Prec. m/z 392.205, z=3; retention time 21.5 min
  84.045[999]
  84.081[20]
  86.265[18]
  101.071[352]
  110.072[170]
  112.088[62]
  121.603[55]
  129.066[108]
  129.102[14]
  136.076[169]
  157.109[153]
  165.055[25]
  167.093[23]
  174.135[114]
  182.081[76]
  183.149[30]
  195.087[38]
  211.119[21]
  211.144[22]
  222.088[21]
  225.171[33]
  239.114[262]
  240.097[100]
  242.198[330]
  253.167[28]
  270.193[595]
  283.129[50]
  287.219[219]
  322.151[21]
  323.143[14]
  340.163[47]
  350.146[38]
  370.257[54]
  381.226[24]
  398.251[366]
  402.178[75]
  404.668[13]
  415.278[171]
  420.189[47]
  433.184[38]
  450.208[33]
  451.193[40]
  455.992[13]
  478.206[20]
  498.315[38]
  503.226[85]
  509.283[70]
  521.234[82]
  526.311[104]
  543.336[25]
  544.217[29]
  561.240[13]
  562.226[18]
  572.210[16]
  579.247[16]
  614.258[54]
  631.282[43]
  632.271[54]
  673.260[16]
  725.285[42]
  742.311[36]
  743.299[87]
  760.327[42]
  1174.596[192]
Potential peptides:
  RIQQQTHTY - 0.99
Formula: C50H79N17O16
Explained intensity: 68%
Bonds covered: 7 of 8
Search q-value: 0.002
Ions assigned:
  84.045[999] [Q-NH3 immonium]
  84.081[20] [?]
  86.265[18] [?]
  101.071[352] [Q immonium]
  110.072[170] [H immonium]
  112.088[62] [R-NH3 immonium]
  121.603[55] [?]
  129.066[108] [?]
  129.102[14] [?]
  136.076[169] [Y immonium]
  157.109[153] [?]
  165.055[25] [?]
  167.093[23] [?]
  174.135[114] [?]
  182.081[76] [y1]
  183.149[30] [?]
  195.087[38] [?]
  211.119[21] [?]
  211.144[22] [?]
  222.088[21] [?]
  225.171[33] [?]
  239.114[262] [?]
  240.097[100] [?]
  242.198[330] [a2]
  253.167[28] [b2-NH3]
  270.193[595] [b2]
  283.129[50] [y2]
  287.219[219] [?]
  322.151[21] [int(THT-H2O)]
  323.143[14] [?]
  340.163[47] [int(THT)]
  350.146[38] [?]
  370.257[54] [a3]
  381.226[24] [b3-NH3]
  398.251[366] [b3]
  402.178[75] [y3-H2O]
  404.668[13] [?]
  415.278[171] [?]
  420.189[47] [y3]
  433.184[38] [?]
  450.208[33] [?]
  451.193[40] [?]
  455.992[13] [?]
  478.206[20] [?]
  498.315[38] [a4]
  503.226[85] [y4-H2O]
  509.283[70] [b4-NH3]
  521.234[82] [y4]
  526.311[104] [b4]
  543.336[25] [?]
  544.217[29] [?]
  561.240[13] [?]
  562.226[18] [?]
  572.210[16] [?]
  579.247[16] [?]
  614.258[54] [?]
  631.282[43] [y5-H2O]
  632.271[54] [y5-NH3]
  673.260[16] [?]
  725.285[42] [?]
  742.311[36] [?]
  743.299[87] [?]
  760.327[42] [y6-NH3]
  1174.596[192] [precursor]

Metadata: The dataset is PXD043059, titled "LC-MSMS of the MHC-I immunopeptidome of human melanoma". The sample originates from Homo sapiens. Sample conditions: extract: MHC class I immunoprecipitated peptides. Sample preparation did not include digestion with a protease. Data acquired on orbitrap.